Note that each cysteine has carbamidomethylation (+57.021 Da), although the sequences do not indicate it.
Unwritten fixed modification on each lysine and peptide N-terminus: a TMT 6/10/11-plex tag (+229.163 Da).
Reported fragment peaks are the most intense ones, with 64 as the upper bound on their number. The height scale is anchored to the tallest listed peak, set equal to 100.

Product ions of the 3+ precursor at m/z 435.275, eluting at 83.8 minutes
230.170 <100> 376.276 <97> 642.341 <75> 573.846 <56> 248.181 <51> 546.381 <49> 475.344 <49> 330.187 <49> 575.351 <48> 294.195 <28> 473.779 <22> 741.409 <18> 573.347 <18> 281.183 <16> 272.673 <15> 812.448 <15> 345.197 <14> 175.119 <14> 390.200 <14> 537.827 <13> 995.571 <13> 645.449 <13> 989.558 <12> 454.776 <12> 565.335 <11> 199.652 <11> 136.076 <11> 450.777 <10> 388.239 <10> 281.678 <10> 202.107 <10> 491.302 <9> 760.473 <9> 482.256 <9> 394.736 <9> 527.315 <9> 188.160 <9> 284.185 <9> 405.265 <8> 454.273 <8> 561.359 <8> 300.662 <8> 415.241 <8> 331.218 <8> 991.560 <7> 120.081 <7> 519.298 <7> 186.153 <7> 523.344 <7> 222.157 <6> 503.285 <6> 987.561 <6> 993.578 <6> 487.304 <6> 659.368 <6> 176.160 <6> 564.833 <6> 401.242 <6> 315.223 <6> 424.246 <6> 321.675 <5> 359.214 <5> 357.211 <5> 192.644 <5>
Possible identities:
* TGRDVAVK 0.99
Elemental formula: C51[13C]8H104N14[15N]2O16; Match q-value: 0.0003; Protein: Serine/threonine-protein kinase D2 (PRKD2, Q9BZL6); Protein positions: 573-580; Species: Homo sapiens; Measured neutral mass: 1302.803 Da
Marked peaks:
- y1, 376.276
- y2, 475.344
- y3, 546.381
- y4, 645.449
- y5, 760.473
- y7(2+), 487.304
- b1, 331.218
- b2, 388.239
- b3(2+), 272.673
- b4, 659.368
- b4(2+), 330.187
- b6(2+), 415.241
- b3-NH3, 527.315
- b4-NH3, 642.341
- b4-NH3(2+), 321.675
- b5-NH3, 741.409
- b6-NH3, 812.448
- cleaved tag, 230.170

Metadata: The sample originates from Homo sapiens. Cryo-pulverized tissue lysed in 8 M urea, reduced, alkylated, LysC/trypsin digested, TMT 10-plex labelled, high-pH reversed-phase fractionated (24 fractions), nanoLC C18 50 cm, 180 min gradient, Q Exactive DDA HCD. The peptides result from digestion with trypsin. Instrument: Q Exactive (fragmentation by HCD).